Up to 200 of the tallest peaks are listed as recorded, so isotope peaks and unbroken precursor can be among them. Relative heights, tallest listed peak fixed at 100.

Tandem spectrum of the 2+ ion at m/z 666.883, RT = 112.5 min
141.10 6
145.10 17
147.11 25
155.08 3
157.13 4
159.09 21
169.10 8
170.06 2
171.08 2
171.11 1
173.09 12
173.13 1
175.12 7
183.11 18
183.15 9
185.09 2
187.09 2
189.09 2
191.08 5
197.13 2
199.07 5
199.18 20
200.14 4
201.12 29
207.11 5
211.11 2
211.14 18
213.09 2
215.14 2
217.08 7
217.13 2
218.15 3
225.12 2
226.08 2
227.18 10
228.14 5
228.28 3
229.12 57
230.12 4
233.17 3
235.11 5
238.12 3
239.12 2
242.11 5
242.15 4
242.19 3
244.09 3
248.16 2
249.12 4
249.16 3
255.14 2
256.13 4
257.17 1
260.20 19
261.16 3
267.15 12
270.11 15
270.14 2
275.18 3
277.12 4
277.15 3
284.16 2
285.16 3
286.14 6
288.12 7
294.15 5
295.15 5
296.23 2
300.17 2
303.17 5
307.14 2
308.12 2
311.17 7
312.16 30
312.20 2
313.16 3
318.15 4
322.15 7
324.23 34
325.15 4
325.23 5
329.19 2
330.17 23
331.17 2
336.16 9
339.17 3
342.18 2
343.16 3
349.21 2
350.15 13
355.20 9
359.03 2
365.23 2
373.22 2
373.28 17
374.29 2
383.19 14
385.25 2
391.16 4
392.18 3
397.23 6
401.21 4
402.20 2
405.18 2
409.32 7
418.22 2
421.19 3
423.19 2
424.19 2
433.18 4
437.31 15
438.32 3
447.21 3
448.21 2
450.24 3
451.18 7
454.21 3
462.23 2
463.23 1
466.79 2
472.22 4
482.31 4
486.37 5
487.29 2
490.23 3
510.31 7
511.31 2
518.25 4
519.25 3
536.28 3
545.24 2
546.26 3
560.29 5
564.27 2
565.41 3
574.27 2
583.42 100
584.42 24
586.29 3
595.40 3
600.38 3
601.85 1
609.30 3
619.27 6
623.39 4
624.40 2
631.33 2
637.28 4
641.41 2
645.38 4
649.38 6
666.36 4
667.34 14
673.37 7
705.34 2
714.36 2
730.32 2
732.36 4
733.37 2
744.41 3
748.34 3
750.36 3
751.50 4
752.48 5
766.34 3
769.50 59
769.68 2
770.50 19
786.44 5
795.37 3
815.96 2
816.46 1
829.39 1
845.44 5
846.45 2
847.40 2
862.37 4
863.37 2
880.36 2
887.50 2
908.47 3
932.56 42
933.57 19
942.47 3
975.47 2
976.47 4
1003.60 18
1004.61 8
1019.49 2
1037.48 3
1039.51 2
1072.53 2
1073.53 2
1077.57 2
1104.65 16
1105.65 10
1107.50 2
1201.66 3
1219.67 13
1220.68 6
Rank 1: LDTAYWPLLLK (prob. 99%)
Elemental formula: C66H101N13O16
Calculated mass: 1331.7489 Da
Intensity explained: 66%
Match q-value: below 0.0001
From protein: Uncharacterized protein (101744752, A0A8R1WGY3)
Protein positions: 46-56
Order taken from the database: none
Interpreted peaks:
145.10  internal TA-CO
147.11  y(1)
155.08  internal TA-H2O
159.09  imm. W
173.09  internal TA
183.15  internal PL-CO
189.09  internal DT-CO
199.07  internal DT-H2O
199.18  internal LL-CO
201.12  a(2)
207.11  internal AY-CO
211.11  b(2)-H2O
211.14  internal PL
217.08  internal DT
227.18  internal LL
229.12  b(2)
230.12  b(2) isotope
235.11  internal AY
242.19  y(2)-H2O
260.20  y(2)
270.11  internal DTA-H2O
288.12  internal DTA
312.16  b(3)-H2O
313.16  b(3)-H2O isotope
318.15  internal TAY-H2O
322.15  internal YW-CO
324.23  internal PLL
325.23  internal PLL isotope
330.17  b(3)
331.17  b(3) isotope
336.16  internal TAY
350.15  internal YW
373.28  y(3)
374.29  y(3) isotope
383.19  b(4)-H2O
385.25  y(6)++
401.21  b(4)
421.19  internal AYW
437.31  internal PLLL
438.32  internal PLLL isotope
447.21  internal YWP
451.18  internal DTAY
466.79  y(7)++
486.37  y(4)
510.31  internal WPLL
511.31  internal WPLL isotope
536.28  a(5)
546.26  b(5)-H2O
560.29  internal YWPL
564.27  b(5)
583.42  y(5)
584.42  y(5) isotope
752.48  y(6)-NH3
769.50  y(6)
770.50  y(6) isotope
829.39  b(7)-H2O
847.40  b(7)
932.56  y(7)
933.57  y(7) isotope
1003.60  y(8)
1004.61  y(8) isotope
1104.65  y(9)
1105.65  y(9) isotope
1201.66  y(10)-H2O
1219.67  y(10)
1220.68  y(10) isotope

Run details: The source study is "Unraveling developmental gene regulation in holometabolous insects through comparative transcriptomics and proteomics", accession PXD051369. This one is from Bombyx mori. Sample details: material: whole animal; time: pupa, day 3 post-pupation; stage: pupa. Digestion of the proteins employed trypsin. Acquired on Orbitrap Exploris 480 with HCD.